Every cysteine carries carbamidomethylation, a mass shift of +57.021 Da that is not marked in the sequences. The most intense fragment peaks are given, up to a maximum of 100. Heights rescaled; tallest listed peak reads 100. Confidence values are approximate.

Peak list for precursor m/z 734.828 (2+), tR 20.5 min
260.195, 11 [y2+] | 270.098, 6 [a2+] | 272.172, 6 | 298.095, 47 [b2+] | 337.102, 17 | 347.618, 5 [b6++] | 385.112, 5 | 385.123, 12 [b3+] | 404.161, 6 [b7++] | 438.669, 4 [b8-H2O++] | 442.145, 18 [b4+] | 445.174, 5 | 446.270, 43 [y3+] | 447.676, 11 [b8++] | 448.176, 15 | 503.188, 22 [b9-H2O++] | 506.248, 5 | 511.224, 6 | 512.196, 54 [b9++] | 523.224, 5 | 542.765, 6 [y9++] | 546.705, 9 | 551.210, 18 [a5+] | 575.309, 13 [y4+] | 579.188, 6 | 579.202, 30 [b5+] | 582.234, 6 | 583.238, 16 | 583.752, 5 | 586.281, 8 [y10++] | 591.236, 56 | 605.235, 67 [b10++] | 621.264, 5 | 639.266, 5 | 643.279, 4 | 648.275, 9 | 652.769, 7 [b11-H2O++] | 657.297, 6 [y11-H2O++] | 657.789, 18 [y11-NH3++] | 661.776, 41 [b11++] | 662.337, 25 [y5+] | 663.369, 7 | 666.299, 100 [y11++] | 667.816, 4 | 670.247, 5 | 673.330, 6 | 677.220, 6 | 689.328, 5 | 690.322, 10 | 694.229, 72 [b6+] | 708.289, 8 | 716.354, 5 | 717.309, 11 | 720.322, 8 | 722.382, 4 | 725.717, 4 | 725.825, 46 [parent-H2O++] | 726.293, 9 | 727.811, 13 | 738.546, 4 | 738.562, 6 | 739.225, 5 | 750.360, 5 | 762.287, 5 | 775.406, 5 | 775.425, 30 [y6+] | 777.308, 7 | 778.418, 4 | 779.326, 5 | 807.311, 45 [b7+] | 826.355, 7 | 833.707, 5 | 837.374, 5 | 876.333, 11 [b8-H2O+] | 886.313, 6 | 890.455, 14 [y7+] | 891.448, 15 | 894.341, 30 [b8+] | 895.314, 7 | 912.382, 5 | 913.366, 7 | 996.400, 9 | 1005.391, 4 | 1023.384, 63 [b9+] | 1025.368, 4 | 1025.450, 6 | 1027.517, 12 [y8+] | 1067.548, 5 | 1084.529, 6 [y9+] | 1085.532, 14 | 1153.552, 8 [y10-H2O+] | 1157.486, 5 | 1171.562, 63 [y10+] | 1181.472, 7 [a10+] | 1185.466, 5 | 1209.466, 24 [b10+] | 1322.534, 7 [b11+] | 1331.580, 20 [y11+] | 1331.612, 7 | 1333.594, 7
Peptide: HCSGHDLSEWLK, almost certain, 99%
Modifications: only the fixed ones
Theoretical neutral mass: 1467.6565 Da
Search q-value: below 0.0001
Observed mass: 1467.641 Da

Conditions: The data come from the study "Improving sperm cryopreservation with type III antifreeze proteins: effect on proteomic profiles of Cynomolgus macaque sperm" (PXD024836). The proteins underwent trypsin digestion. Instrument for these spectra: timsTOF Pro.